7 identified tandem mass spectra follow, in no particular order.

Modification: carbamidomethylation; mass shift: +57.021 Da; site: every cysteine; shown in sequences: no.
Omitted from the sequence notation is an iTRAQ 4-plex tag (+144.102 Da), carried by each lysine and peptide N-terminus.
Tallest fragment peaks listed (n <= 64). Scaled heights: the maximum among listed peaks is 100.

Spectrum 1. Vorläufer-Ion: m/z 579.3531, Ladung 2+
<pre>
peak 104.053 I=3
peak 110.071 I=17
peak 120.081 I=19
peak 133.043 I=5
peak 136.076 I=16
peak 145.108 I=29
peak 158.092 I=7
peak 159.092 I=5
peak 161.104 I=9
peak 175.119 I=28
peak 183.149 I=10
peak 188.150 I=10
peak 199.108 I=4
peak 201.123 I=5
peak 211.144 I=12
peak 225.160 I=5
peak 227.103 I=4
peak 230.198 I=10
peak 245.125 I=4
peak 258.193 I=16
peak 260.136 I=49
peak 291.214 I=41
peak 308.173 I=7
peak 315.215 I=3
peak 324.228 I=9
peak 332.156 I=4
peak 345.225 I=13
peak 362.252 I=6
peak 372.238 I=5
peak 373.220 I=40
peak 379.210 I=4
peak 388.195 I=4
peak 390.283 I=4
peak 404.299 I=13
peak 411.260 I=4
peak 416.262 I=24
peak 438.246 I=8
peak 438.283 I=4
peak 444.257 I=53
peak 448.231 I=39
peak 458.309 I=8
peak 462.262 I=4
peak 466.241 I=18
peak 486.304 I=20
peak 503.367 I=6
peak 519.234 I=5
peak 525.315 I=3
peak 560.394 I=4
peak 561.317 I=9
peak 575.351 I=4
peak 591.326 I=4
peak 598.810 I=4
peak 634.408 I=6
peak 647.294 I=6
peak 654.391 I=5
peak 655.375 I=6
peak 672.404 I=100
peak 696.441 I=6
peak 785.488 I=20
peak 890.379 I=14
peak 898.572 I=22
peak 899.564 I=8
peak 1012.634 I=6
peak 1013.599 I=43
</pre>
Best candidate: DILPLLSSR
Confidence in the match: confident, 99%
Explained intensity: 53% | Protein match: Lamin tail domain-containing protein 2 (Lmntd2, Q0VET5) | Protein's organism: Mus musculus | Stretches of unproven order: L6-S8
Fragment ions: 672.404 = y6; 444.257 = y4-H2O; 260.136 = b1; 373.220 = b2; 145.108 = whole tag; 175.119 = y1; 898.572 = y8; 486.304 = b3; 785.488 = y7; 345.225 = a2; 211.144 = internal-LP; 183.149 = internal-LP-CO; 324.228 = internal-ILP; 458.309 = a3; 158.092 = y1-NH3; 655.375 = y6-NH3; 696.441 = b5; 654.391 = y6-H2O; 201.123 = internal-LS; 462.262 = y4; 411.260 = internal-PLLS; 575.351 = y5; 245.125 = y2-NH3; 332.156 = y3-NH3

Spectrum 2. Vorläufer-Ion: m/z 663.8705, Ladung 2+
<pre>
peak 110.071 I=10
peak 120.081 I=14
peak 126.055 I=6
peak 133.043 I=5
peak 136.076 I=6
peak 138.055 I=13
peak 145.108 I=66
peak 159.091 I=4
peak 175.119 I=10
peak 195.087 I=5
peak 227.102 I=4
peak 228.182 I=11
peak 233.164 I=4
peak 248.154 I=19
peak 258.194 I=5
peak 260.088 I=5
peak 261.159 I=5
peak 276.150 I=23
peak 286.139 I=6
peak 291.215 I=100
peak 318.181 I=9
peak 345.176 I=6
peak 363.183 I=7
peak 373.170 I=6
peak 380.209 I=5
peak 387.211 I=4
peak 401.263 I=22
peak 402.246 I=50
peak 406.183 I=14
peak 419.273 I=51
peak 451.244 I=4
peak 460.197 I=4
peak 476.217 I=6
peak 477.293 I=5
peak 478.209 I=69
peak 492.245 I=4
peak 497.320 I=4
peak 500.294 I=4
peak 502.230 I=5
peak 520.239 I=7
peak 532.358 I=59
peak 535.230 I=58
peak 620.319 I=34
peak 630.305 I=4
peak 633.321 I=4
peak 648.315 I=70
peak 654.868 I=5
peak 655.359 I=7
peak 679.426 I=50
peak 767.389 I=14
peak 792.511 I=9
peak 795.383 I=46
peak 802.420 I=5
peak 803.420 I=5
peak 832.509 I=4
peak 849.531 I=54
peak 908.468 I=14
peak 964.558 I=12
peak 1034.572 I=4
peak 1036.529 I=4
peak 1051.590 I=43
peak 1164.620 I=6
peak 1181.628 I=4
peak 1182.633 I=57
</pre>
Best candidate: MSDGLFLQK
Confidence in the match: confident, 99%
Explained intensity: 81% | Protein match: Isocitrate dehydrogenase [NAD] subunit alpha, mitochondrial (Idh3a, Q9D6R2) | Protein's organism: Mus musculus | Stretches of unproven order: none
Fragment ions: 291.215 = y1; 648.315 = b5; 478.209 = b3; 145.108 = whole tag; 532.358 = y3; 535.230 = b4; 849.531 = y6; 419.273 = y2; 402.246 = y2-NH3; 679.426 = y4; 795.383 = b6; 1051.590 = y8; 620.319 = a5; 276.150 = b1; 401.263 = y2-H2O; 248.154 = a1; 767.389 = a6; 908.468 = b7; 120.081 = imm. F; 964.558 = y7; 318.181 = internal-GLF; 792.511 = y5; 655.359 = precursor-NH3²⁺; 363.183 = b2; 373.170 = internal-SDGL; 286.139 = internal-DGL; 261.159 = internal-LF; 260.088 = internal-SDG; 654.868 = precursor-H2O²⁺; 630.305 = b5-H2O; 460.197 = b3-H2O; 1034.572 = y8-NH3; 233.164 = internal-LF-CO; 1036.529 = b8; 832.509 = y6-NH3

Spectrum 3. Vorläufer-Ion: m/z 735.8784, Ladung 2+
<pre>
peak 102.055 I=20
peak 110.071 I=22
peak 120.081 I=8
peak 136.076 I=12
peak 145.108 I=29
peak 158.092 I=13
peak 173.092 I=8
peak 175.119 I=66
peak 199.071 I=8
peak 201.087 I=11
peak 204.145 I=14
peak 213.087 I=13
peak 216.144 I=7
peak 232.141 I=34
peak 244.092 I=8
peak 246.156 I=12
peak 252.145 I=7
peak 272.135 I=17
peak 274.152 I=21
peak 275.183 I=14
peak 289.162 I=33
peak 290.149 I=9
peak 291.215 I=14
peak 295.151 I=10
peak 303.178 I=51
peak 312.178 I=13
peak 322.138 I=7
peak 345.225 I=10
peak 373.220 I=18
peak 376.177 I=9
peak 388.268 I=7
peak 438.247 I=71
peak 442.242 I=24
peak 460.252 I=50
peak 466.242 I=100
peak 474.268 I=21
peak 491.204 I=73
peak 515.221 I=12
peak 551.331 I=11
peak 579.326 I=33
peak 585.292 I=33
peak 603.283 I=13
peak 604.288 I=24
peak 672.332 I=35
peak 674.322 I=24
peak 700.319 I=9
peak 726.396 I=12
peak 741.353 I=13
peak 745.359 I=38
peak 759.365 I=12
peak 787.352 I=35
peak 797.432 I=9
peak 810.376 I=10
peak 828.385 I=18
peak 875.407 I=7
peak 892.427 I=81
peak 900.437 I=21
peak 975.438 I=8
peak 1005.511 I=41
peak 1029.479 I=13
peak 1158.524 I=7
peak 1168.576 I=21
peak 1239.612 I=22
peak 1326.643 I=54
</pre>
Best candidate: SAYIFAAANENR
Confidence in the match: confident, 99%
Explained intensity: 56% | Protein match: Dynein axonemal intermediate chain 4 (Dnai4, E9PYY5) | Protein's organism: Mus musculus | Stretches of unproven order: A8-E10
Fragment ions: 466.242 = b3; 892.427 = y8; 438.247 = a3; 175.119 = y1; 303.178 = b2; 1005.511 = y9; 745.359 = y7; 232.141 = b1; 289.162 = y2; 579.326 = b4; 145.108 = whole tag; 674.322 = y6; 1239.612 = y11; 1168.576 = y10; 102.055 = imm. E; 272.135 = y2-NH3; 204.145 = a1; 275.183 = a2; 603.283 = y5; 158.092 = y1-NH3; 726.396 = b5; 515.221 = y4-NH3; 136.076 = imm. Y; 551.331 = a4; 797.432 = b6; 290.149 = internal-FAA; 120.081 = imm. F; 244.092 = internal-NE; 875.407 = y8-NH3

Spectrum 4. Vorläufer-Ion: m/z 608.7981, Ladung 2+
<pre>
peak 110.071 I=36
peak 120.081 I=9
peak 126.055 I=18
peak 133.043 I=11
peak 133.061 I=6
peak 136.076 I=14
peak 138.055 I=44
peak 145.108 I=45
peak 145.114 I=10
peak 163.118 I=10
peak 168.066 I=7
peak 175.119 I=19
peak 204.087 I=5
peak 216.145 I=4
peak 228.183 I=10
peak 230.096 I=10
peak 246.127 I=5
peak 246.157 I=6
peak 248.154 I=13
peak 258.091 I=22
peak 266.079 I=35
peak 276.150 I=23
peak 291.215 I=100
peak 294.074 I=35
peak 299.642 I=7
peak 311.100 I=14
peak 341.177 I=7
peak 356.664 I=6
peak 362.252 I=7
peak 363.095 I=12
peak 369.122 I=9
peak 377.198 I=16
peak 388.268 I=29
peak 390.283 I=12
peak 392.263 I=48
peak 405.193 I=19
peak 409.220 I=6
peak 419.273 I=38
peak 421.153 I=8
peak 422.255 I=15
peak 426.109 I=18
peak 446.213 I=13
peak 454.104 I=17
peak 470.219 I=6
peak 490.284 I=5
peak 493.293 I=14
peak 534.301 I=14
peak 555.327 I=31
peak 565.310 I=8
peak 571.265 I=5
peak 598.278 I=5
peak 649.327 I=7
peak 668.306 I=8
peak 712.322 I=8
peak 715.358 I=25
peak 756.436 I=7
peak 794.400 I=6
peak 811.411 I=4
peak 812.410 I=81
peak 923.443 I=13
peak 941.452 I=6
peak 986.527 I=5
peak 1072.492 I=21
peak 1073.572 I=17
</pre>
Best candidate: MEPCYTK
Confidence in the match: confident, 99%
Explained intensity: 42% | Protein match: Protein Niban 1 (Niban1, Q3UW53) | Protein's organism: Mus musculus | Stretches of unproven order: none
Fragment ions: 291.215 = y1; 812.410 = y5; 392.263 = y2; 145.108 = whole tag; 555.327 = y3; 715.358 = y4; 276.150 = b1; 405.193 = b2; 377.198 = a2; 136.076 = imm. Y; 248.154 = a1; 923.443 = y6-H2O; 133.043 = imm. C(cam); 421.153 = internal-PCY; 941.452 = y6; 794.400 = y5-H2O

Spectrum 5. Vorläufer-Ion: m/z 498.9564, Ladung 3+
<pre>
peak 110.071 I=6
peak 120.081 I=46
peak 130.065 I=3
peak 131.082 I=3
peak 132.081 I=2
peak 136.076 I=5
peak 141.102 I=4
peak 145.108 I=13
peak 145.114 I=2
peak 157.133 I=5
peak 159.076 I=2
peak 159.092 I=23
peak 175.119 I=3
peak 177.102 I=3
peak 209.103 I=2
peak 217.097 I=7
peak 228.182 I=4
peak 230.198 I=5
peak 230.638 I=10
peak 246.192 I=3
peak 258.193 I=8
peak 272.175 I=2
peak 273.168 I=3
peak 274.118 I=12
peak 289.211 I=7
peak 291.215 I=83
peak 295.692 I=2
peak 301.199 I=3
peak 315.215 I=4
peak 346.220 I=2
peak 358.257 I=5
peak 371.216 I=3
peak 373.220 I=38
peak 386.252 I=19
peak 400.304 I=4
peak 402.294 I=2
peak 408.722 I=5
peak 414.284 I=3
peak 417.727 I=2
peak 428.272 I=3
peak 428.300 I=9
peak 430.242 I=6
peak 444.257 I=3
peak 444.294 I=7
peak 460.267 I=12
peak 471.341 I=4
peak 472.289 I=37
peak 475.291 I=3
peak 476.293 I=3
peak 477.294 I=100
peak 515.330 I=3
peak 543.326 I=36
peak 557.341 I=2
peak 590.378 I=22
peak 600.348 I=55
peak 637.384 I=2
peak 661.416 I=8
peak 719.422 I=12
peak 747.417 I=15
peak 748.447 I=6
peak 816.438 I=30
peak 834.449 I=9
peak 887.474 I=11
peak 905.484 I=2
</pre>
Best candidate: IDVAGFSALWK
Confidence in the match: confident, 99%
Explained intensity: 79% | Protein match: Peflin (Pef1, Q8BFY6) | Protein's organism: Mus musculus | Stretches of unproven order: none
Fragment ions: 477.294 = y2; 291.215 = y1; 600.348 = b5; 120.081 = imm. F; 373.220 = b2; 472.289 = b3; 543.326 = b4; 816.438 = b7-H2O; 159.092 = imm. W; 590.378 = y3; 747.417 = b6; 145.108 = whole tag; 719.422 = a6; 460.267 = y2-NH3; 887.474 = b8-H2O; 230.638 = y2-NH3²⁺; 834.449 = b7; 661.416 = y4; 258.193 = b1; 444.294 = a3; 748.447 = y5; 230.198 = a1; 515.330 = a4; 131.082 = internal-SA-CO; 159.076 = internal-SA; 295.692 = y3²⁺; 905.484 = b8

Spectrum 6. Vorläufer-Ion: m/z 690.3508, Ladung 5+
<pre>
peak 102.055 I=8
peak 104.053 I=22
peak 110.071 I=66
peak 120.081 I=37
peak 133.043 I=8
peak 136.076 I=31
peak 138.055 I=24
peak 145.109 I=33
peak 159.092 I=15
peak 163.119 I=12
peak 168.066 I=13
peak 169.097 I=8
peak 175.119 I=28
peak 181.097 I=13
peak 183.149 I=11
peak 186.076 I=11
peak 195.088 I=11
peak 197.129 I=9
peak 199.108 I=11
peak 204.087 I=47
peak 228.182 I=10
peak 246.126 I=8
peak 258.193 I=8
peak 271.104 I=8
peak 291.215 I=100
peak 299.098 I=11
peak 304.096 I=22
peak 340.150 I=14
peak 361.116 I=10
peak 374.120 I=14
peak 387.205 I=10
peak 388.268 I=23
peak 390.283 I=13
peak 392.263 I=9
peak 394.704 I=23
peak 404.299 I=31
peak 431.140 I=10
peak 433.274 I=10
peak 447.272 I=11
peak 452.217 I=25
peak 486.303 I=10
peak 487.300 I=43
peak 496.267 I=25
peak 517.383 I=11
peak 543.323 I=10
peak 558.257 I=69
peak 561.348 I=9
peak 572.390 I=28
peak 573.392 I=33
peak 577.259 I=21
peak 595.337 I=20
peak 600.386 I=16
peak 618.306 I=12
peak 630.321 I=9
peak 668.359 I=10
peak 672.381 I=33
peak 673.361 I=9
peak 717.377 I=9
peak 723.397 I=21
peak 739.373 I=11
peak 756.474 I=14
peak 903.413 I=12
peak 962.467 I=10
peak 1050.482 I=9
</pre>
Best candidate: LTGAIVGHVGDGNFHCILLVDPDDAEEQRR
Confidence in the match: fairly confident, 90%
Explained intensity: 38% | Protein match: Probable D-lactate dehydrogenase, mitochondrial (Ldhd, Q7TNG8) | Protein's organism: Mus musculus | Stretches of unproven order: T2-A4, V6-G7, V9-N13, F14-D21, P22-D23, A25-R29
Fragment ions: 558.257 = y9²⁺; 110.071 = imm. H; 487.300 = b4; 120.081 = imm. F; 145.109 = whole tag; 572.390 = a5; 175.119 = y1; 452.217 = y7²⁺; 388.268 = a3; 394.704 = y6²⁺; 600.386 = b5; 756.474 = b7; 447.272 = b8²⁺; 387.205 = internal-CIL; 668.359 = b13²⁺; 431.140 = internal-DDAE; 258.193 = b1; 133.043 = imm. C(cam); 102.055 = imm. E

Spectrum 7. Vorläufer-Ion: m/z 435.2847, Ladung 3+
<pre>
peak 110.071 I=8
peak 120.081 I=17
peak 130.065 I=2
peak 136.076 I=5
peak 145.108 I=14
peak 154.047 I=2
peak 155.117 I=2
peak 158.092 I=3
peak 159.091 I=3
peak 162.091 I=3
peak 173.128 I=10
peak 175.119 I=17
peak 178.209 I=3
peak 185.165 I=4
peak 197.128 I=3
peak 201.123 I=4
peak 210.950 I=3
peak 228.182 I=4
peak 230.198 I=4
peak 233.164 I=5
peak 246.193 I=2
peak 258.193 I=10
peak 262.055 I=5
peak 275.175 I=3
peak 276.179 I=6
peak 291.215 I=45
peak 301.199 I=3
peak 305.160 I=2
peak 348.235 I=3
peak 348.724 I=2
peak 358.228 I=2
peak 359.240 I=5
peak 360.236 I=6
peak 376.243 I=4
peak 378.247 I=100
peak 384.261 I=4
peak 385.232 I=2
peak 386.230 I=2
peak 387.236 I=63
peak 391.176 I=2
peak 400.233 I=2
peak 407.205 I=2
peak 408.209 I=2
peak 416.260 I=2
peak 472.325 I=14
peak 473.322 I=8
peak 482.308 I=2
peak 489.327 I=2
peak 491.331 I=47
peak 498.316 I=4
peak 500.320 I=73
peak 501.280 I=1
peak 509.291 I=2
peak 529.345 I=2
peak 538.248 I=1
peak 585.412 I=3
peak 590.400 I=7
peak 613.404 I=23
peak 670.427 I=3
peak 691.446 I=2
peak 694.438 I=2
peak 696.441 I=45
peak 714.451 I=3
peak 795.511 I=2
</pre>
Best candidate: LEILTVLSK
Confidence in the match: confident, 99%
Explained intensity: 77% | Protein match: Peroxisomal ATPase PEX1 (Pex1, Q5BL07) | Protein's organism: Mus musculus | Stretches of unproven order: none
Fragment ions: 378.247 = y2; 500.320 = b3; 387.236 = b2; 491.331 = y3; 696.441 = b5-H2O; 291.215 = y1; 613.404 = b4; 145.108 = whole tag; 472.325 = a3; 258.193 = b1; 173.128 = internal-TV-CO; 473.322 = y3-H2O; 590.400 = y4; 360.236 = y2-H2O; 359.240 = a2; 230.198 = a1; 201.123 = internal-TV; 714.451 = b5; 585.412 = a4; 691.446 = y5; 482.308 = b3-H2O; 795.511 = b6-H2O

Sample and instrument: Species: Mus musculus. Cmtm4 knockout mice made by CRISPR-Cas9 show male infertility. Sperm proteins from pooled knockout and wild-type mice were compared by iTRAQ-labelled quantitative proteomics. Conditions of this sample: material: sperm; itraq mix: Cmtm4 knockout and wild type. Proteins were digested with trypsin. Recorded on Q Exactive.